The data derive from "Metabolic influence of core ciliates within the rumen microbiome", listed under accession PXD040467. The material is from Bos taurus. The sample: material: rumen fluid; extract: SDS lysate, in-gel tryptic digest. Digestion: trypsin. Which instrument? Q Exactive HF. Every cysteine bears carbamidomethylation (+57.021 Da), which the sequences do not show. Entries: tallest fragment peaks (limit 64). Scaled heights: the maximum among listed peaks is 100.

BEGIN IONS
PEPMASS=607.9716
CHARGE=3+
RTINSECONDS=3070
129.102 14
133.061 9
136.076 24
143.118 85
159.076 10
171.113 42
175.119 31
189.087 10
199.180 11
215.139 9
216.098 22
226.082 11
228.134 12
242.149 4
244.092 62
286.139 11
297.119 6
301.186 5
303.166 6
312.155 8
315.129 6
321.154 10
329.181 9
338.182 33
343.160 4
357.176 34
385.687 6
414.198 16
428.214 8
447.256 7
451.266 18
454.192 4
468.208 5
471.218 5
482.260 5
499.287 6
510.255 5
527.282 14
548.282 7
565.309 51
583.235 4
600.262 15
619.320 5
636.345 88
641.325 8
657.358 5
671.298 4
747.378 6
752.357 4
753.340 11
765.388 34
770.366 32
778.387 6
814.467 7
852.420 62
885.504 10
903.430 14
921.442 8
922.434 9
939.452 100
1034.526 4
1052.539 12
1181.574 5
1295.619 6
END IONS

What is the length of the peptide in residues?
The peptide is 16 residues long.

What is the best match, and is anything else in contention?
{"AVDQLNELSSEANLYR": 0.99}

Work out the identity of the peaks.
939.45 = y8, 636.35 = y5, 143.12 = a2, 244.09 = internal DQ, 852.42 = y7, 565.31 = y4, 171.11 = b2, 357.18 = internal DQL, 765.39 = y6, 338.18 = y2, 770.37 = b7, 175.12 = y1, 136.08 = immonium Y, 216.10 = internal DQ-CO, 451.27 = y3, 414.20 = b4, 527.28 = b5, 1052.54 = y9, 228.13 = internal LN, 286.14 = b3, 753.34 = b7-NH3, 321.15 = y2-NH3, 922.43 = y8-NH3, 641.33 = b6, 428.21 = internal EANL, 921.44 = y8-H2O, 548.28 = y4-NH3, 315.13 = internal EAN, 499.29 = a5, 747.38 = y6-H2O, 1295.62 = y11, 297.12 = internal EAN-H2O, 619.32 = y5-NH3, 510.26 = b5-NH3, 471.22 = internal DQLN, 1181.57 = y10, 242.15 = internal QL, 752.36 = b7-H2O, 343.16 = internal VDQ, 1034.53 = y9-H2O

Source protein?
Cathelicidin-4 (CATHL4, P33046), residues 41 to 56; number of other genes with the same peptide: 1.

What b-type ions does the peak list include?
b2, b3, b4, b5, b6 and b7.

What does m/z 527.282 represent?
At m/z 527.282: b5, corresponding to the first 5 residues (AVDQL), charge 1+.